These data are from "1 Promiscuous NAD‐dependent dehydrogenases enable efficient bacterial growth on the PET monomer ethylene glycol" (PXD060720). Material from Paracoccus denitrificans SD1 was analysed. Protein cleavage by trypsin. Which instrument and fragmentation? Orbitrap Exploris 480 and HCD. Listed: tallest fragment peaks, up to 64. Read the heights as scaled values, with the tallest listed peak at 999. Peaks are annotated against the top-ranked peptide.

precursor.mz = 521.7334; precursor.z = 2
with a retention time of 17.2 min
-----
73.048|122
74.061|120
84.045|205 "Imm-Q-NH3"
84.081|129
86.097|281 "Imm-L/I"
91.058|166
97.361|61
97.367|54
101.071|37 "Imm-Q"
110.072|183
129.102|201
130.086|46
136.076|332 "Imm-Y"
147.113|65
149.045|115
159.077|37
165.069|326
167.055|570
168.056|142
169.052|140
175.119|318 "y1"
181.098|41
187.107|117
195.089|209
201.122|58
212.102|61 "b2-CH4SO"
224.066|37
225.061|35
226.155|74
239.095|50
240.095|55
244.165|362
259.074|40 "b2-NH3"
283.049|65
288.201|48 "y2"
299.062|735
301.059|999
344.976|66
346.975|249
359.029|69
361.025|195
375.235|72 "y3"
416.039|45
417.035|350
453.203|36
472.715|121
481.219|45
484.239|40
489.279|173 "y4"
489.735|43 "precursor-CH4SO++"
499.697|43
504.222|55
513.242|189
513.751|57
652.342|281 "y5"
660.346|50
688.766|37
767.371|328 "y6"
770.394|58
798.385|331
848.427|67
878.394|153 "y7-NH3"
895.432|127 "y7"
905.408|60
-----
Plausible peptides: {"M(+15.99)QDYNSIR": "firm"}
Chemical formula: C42H67N13O16S
Theoretical neutral mass: 1041.4549 Da
Bond coverage: 7 of 7
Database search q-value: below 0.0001
Taxon: Paracoccus denitrificans
Residues the ladder does not order: none